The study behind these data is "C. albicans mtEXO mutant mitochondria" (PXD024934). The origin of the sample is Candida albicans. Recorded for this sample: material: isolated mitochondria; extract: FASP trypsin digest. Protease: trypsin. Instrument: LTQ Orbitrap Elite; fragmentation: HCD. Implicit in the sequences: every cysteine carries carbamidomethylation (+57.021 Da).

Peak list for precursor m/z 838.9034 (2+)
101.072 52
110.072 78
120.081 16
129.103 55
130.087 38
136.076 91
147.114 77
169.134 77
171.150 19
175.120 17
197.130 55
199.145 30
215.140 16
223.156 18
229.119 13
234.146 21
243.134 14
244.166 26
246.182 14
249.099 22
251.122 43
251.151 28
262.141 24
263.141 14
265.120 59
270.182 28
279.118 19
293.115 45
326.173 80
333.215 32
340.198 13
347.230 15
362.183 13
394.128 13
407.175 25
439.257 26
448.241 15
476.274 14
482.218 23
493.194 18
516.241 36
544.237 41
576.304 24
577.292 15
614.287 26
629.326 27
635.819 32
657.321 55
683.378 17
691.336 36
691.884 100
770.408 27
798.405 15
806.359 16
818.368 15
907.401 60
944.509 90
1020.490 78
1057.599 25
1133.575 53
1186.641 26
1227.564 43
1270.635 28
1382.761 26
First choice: MFQHLITDDQDSVK 99%
Modifications: none
Calculated mass: 1675.7876 Da
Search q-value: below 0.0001
Protein match: Protein phosphatase 2A structural subunit (TPD3, Q5ADN1)
Location: 220-233
Protein's organism: Candida albicans
Stretches of unproven order: M1-F2
Peaks accounted for: 110.072 -> imm. H; 1020.490 -> y9; 147.114 -> y1; 907.401 -> y8; 657.321 -> b5; 129.103 -> y1-H2O; 1133.575 -> y10; 101.072 -> imm. Q; 251.122 -> a2; 544.237 -> b4; 130.087 -> y1-NH3; 691.336 -> y6; 516.241 -> a4; 635.819 -> y11(2+); 333.215 -> y3; 1270.635 -> y11; 770.408 -> b6; 629.326 -> a5; 407.175 -> b3; 576.304 -> y5; 279.118 -> b2; 120.081 -> imm. F; 806.359 -> y7; 448.241 -> y4; 246.182 -> y2